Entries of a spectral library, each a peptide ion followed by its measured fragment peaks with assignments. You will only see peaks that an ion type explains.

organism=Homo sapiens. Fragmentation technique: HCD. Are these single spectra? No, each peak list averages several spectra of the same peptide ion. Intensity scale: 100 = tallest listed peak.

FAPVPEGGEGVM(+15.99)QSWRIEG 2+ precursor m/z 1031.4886
peak 120.081 7 = Imm-F / peak 169.097 1 = AP internal / peak 169.134 48 = PV-CO internal / peak 191.118 5 = a2 /
peak 197.129 19 = PV internal / peak 199.109 7 = PE-CO internal / peak 219.113 11 = b2 / peak 227.103 8 = PE internal /
peak 268.167 4 = APV internal / peak 276.101 1 = M(+15.99)Q internal / peak 284.125 4 = PEG internal / peak 316.165 32 = b3 /
peak 375.167 2 = VM(+15.99)Q internal / peak 387.240 11 = a4 / peak 415.236 9 = b4 / peak 423.224 2 = PVPE internal /
peak 470.189 6 = PEGGE internal / peak 474.270 7 = y4 / peak 660.349 4 = y5 / peak 747.381 10 = y6 /
peak 792.378 24 = y15-CH4SO++ / peak 815.374 9 = y15-H2O++ / peak 824.377 100 = y15++ / peak 875.438 4 = y7 /
peak 890.438 1 = y17-CH4SO++ / peak 913.438 1 = y17-H2O++ / peak 922.437 7 = y17++ / peak 922.941 12 = y17++ isotope /
peak 957.952 2 = y18++ / peak 958.474 7 = y8-CH4SO / peak 1005.454 2 = y8-NH3 / peak 1022.473 8 = y8 /
peak 1114.567 5 = y10-CH4SO / peak 1178.567 6 = y10 / peak 1421.648 8 = y13 / peak 1583.747 12 = y15-CH4SO /
peak 1647.746 17 = y15
Probability correct: 99%

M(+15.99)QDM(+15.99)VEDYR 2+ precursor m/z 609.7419
peak 136.075 23 = Imm-Y / peak 158.092 4 = y1-NH3 / peak 175.119 17 = y1 / peak 212.102 5 = b2-CH4SO /
peak 259.074 4 = b2-NH3 / peak 276.101 7 = b2 / peak 321.156 4 = y2-NH3 / peak 327.130 3 = b3-CH4SO /
peak 338.182 100 = y2 / peak 374.102 4 = b3-NH3 / peak 391.128 6 = b3 / peak 436.182 2 = y3-NH3 /
peak 453.209 11 = y3 / peak 582.251 18 = y4 / peak 681.320 14 = y5 / peak 764.357 16 = y6-CH4SO /
peak 828.356 7 = y6 / peak 879.383 26 = y7-CH4SO / peak 943.382 9 = y7 / peak 1007.443 2 = y8-CH4SO
Probability correct: 99%